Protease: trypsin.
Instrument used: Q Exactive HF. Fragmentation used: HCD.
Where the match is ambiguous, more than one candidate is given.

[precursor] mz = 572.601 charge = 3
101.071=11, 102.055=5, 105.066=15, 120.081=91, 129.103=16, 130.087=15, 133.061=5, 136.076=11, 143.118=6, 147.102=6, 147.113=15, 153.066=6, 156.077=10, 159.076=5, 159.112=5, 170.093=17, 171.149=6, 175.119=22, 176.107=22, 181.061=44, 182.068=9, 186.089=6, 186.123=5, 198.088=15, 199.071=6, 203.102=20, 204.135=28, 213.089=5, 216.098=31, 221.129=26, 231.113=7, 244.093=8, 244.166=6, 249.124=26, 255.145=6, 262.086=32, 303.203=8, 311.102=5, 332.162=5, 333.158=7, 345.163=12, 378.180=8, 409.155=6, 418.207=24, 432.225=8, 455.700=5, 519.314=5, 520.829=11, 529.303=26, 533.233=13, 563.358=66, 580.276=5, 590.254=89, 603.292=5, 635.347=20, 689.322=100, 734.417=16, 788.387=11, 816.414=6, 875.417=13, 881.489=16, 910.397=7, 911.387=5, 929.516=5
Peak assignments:
y1 +R	175.119
y3 +NE	418.207
y4 +D	533.233
y5 +G	590.254
y6 +V	689.322
y6²⁺	345.163
y7 +V	788.387
y8 +S	875.417
b2 +FT	249.124
b2-H2O	231.113
b3-H2O	378.180
b5-H2O	580.276
b8-H2O	910.397
b8-NH3	911.387
a2	221.129
int. QS-H2O	198.088
int. TT	203.102
int. QS	216.098
int. DQ	244.093
immonium Q	101.071
immonium E	102.055
immonium F	120.081
Top candidate: FTFTTDQSVVGDNER (99%)
Order not shown by the fragments: F1-T2, F3-Q7, N13-E14